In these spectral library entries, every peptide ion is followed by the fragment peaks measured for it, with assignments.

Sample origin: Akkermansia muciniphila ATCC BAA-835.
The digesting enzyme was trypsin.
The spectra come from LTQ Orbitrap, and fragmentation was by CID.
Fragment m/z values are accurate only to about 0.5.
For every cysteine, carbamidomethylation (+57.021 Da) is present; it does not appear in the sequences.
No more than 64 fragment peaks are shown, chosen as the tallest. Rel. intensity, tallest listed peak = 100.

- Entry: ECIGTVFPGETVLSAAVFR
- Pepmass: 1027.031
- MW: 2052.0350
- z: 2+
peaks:
322.10(2) [y2] 492.42(4) 525.04(7) 543.19(4) [b5-H2O]
551.15(3) 569.10(3) 595.98(3) 597.19(4)
624.02(29) [y12++] 625.22(3) 642.04(30) [b6-H2O] 643.06(3) [b6-H2O M+1]
650.42(7) [y6] 660.04(19) [b6] 660.89(3) [b6 M+1] 697.62(3)
761.05(3) 763.64(4) 771.15(8) 778.94(3)
789.12(37) [b7-H2O] 790.14(7) [b7-H2O M+1] 807.41(23) [b7] 825.99(3) [y16++]
862.29(2) [y8] 882.67(8) [y17++] 883.54(3) 963.47(5) [y9]
964.31(3) [y9 M+1] 991.65(2) 1000.16(12) 1004.94(5)
1006.55(2) 1008.70(9) 1009.30(9) 1009.93(3)
1010.68(3) 1072.34(5) [b10-H2O] 1090.25(4) [b10] 1093.44(2)
1149.48(3) [y11] 1191.36(2) [b11] 1246.56(95) [y12] 1247.65(37) [y12 M+1]
1290.49(4) [b12] 1385.12(3) 1386.07(2) 1393.54(100) [y13]
1394.63(39) [y13 M+1] 1402.71(2) 1403.52(5) [b13] 1404.29(2)
1489.87(2) 1492.68(7) [y14] 1493.56(7) [y14 M+1] 1543.36(3)
1561.05(2) 1632.16(4) 1633.33(2) 1650.63(5) [y16]
1651.80(5) [y16 M+1] 1713.15(3) 1731.92(3) [b17] 1878.46(3)
$$$$
How sure: very strong, 99%

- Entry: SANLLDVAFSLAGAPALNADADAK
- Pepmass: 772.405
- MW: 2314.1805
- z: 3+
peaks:
409.38(7) 489.48(6) 493.34(38) [y10++] 499.19(23) [b5]
500.16(6) [b5 M+1] 515.28(6) 519.41(8) [y5] 528.41(9)
547.23(5) 556.27(8) 562.05(6) 567.69(5)
583.32(6) 602.01(15) [b12++] 617.49(10) 618.41(9)
620.08(7) 630.16(20) [b13++] 649.49(10) [y14++] 656.52(15)
665.49(25) 676.38(8) 679.67(14) 680.72(15)
692.48(6) 696.36(7) [b7-NH3] 704.36(6) [y7] 713.45(18) [b7]
749.97(5) [b16++] 754.09(7) 755.15(11) 783.95(7)
801.66(29) [y17++] 802.99(8) 806.74(14) [b17++] 832.18(12)
837.08(7) 854.04(5) 874.40(5) 908.71(12) [y19++]
911.50(10) 931.38(7) [b9] 956.68(10) [b20++ or y20-H2O++] 957.34(7)
965.13(16) 970.38(6) 971.32(16) 984.80(11)
985.52(100) [y10] 986.48(9) [y10 M+1] 1032.80(5) 1044.01(7)
1087.75(9) 1101.07(6) 1113.32(22) [y12 or b11-H2O] 1165.31(7)
1172.30(5) 1242.37(7) 1259.06(5) 1259.82(7)
1311.96(6) 1330.29(26) 1331.23(19) 1398.43(6)
$$$$
How sure: very strong, 99%